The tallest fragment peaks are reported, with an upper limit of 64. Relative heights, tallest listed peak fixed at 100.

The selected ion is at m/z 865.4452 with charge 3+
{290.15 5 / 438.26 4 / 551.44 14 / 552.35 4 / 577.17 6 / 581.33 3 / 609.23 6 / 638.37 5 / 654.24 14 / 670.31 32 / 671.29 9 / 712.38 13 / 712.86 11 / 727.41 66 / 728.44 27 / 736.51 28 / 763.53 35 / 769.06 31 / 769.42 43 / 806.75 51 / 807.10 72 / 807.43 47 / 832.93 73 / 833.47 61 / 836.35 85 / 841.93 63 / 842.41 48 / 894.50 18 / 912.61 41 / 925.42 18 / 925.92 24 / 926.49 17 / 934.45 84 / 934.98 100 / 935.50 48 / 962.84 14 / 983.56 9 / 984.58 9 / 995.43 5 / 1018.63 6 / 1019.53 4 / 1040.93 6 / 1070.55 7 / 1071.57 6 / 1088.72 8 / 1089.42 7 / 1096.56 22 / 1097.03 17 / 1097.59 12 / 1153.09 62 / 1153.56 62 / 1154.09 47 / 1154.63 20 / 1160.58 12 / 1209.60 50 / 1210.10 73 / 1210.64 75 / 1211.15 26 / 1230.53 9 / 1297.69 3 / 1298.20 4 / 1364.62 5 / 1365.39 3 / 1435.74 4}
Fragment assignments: 290.15: y3, 727.41: y7, 912.61: y9, 983.56: y10, 1070.55: y11, 712.38: b14 2+, 806.75: b16 2+, 841.93: b17 2+, 1096.56: b22 2+, 1153.09: b23 2+, 1210.10: b24 2+, 894.50: y9-H2O, 832.93: b17-H2O 2+, 925.42: b19-H2O 2+, 934.45: b19 2+ or b9-H2O, 728.44: y7 isotope, 1071.57: y11 isotope
Proposed sequence: GTLEGHNGWVTSLATSAGQPNLLLSA
Certainty: highly likely, 90%
PTMs: none
Formula: C113H180N32O38
Theoretical neutral mass: 2593.3136 Da
Intensity explained: 36%
Bonds covered: 8 of 25
Protein: Small ribosomal subunit protein RACK1 (ASC1, P38011)
Residues: 11-36
Species: Saccharomyces cerevisiae
Observed mass: 2593.314 Da
Termini: one end was not made by the enzyme
Residues whose order the peaks leave open: G1-A14, G18-Q19, P20-L22, S25-A26

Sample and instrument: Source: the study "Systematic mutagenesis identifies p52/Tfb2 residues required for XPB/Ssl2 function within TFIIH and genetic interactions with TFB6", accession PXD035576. Sample source (organism): Saccharomyces cerevisiae. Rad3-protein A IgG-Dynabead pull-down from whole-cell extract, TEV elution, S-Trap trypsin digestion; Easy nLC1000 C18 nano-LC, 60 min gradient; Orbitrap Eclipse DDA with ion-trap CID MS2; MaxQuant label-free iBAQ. Sample conditions: material: Rad3-protein A immunoprecipitate (TFIIH) from whole-cell extract; medium: CSM minus leucine; extract: IgG pull-down, TEV elution, trypsin digest. The digest was prepared with trypsin. Measurements were performed with Orbitrap Eclipse as the instrument. The fragment scans are low resolution (about ±0.5 m/z).